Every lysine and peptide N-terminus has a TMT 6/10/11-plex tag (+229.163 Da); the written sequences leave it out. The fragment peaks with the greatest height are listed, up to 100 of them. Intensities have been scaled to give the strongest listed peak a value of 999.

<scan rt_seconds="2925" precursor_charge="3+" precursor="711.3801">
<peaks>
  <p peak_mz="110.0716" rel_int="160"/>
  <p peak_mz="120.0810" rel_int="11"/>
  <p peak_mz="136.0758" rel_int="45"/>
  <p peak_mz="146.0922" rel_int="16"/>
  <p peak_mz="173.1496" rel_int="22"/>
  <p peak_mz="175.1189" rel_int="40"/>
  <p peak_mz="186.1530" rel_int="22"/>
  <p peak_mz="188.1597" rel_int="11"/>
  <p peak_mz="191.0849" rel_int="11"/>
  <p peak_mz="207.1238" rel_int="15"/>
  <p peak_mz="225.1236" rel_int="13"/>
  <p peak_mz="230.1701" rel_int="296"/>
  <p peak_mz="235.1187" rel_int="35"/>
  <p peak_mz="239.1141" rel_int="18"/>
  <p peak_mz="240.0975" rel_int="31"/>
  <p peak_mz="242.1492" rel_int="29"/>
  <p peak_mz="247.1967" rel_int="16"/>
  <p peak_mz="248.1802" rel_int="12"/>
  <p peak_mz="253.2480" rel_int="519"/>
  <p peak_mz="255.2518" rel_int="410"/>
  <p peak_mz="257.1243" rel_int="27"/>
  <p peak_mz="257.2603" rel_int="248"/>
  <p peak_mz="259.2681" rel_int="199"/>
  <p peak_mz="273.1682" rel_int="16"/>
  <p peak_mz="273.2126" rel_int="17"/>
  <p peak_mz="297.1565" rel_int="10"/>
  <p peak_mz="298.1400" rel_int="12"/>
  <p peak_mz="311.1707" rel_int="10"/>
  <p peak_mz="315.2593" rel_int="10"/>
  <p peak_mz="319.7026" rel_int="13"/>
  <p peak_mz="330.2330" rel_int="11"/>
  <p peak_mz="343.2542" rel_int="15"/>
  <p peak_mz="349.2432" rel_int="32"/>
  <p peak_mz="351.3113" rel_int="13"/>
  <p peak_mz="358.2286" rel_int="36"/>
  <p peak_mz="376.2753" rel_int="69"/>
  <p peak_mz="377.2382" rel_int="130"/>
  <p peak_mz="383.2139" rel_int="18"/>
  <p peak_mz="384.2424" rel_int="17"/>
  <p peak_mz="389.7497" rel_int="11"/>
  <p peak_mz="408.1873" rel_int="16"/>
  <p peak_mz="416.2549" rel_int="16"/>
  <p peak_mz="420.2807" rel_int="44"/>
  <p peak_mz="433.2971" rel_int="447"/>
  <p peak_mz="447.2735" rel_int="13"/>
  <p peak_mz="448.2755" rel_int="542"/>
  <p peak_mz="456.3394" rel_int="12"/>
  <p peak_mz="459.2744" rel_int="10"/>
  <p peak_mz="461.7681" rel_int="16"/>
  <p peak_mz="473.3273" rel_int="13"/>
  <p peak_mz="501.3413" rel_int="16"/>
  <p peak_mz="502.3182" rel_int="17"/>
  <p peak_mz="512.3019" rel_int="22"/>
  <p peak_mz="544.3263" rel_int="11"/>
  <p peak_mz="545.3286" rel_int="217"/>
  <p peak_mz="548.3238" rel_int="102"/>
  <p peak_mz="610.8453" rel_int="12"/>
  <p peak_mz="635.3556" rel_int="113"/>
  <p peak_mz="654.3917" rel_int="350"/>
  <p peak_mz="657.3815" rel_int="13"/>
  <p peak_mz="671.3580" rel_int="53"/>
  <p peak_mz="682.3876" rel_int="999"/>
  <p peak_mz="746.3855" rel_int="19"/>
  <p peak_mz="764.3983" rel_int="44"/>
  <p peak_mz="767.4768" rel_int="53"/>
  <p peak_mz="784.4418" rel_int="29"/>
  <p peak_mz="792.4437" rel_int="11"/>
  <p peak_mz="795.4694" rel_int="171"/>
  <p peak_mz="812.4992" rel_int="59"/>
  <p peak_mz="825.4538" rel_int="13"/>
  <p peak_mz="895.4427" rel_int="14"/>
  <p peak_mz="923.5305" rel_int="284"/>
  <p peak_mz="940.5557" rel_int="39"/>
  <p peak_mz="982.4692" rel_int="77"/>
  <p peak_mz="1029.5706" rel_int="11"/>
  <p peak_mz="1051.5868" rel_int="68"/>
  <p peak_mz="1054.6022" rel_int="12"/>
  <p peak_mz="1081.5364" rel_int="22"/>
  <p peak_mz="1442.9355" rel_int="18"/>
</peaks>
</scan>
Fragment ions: y1 376.2753 | y2 433.2971 | y3 548.3238 | y4 635.3556 | y5 764.3983 | y6 895.4427 | y7 982.4692 | y8 1081.5364 | b1 377.2382 | b2 448.2755 | b3 545.3286 | b4 682.3876 | b5 795.4694 | b6 923.5305 | b7 1051.5868 | y5-H2O 746.3855 | a1 349.2432 | a2 420.2807 | a4 654.3917 | a5 767.4768 | int PH-CO 207.1238 | int PH 235.1187 | int IQ 242.1492 | int QQ 257.1243 | imm. H 110.0716 | imm. F 120.0810 | tag ion 230.1701
Putative peptide: FAPHIQQVSMESN[+0.9840]GK (confident)
Elemental formula: C88[13C]8H152N22[15N]2O28S; Calculated mass: 2131.1138 Da; Mass error: +2.2 ppm; Source protein: Glucose-6-phosphate isomerase (KIW84_011990, A0A9D5BGD5); Order not shown by the fragments: none

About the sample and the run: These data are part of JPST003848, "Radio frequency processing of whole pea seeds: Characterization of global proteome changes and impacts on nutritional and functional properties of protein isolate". The sample originates from Lathyrus oleraceus subsp. oleraceus. Sample conditions: material: seed protein isolate. The peptides come from proteins digested with trypsin. These spectra were measured on Q Exactive.